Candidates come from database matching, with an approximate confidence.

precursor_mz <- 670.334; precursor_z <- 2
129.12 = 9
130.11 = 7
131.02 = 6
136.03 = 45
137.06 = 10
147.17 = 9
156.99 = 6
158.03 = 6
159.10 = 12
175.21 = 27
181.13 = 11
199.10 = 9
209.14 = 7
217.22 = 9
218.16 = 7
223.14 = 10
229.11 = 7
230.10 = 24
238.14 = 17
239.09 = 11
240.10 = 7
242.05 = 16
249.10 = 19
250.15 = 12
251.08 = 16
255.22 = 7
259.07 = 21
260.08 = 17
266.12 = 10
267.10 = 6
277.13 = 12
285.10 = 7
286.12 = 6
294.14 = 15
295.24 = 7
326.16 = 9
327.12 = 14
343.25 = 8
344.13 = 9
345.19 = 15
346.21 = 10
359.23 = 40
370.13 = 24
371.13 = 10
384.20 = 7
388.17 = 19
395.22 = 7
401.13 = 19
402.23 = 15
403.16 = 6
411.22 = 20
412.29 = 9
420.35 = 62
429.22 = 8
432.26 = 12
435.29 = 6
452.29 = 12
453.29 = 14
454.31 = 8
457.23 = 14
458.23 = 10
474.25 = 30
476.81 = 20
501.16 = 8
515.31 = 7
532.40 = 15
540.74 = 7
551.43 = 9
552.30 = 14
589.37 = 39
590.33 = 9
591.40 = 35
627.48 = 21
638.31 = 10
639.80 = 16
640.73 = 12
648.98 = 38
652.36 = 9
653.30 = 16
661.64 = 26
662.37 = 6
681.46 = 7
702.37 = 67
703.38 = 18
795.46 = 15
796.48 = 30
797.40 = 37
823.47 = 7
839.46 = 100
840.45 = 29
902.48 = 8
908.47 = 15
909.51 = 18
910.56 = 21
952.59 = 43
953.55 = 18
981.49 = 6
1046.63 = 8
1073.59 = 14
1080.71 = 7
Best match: [Carbamyl]-DTQLHLDDALR - 75%
Explained peaks: 175.21 y1; 359.23 y3; 474.25 y4; 589.37 y5; 702.37 y6; 839.46 y7; 420.35 y7^2; 952.59 y8; 476.81 y8^2; 1080.71 y9; 540.74 y9^2; 591.40 y10^2; 159.10 b1; 260.08 b2; 388.17 b3; 501.16 b4; 638.31 b5; 981.49 b8; 457.23 y4-17; 242.05 b2-18; 370.13 b3-18; 661.64 parent-18^2; 590.33 y5 iso1; 703.38 y6 iso1; 840.45 y7 iso1; 953.55 y8 iso1

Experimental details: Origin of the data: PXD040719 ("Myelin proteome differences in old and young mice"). Species of origin: Mus musculus. Recorded for this sample: strain: C57BL/6J; material: sciatic nerve myelin fraction (pooled nerves); extract: myelin isolated by sucrose gradient ultracentrifugation. Protein digestion was performed with trypsin. Which instrument and fragmentation? Orbitrap Fusion Lumos and HCD. MS2 resolution: low (0.5 m/z tolerance).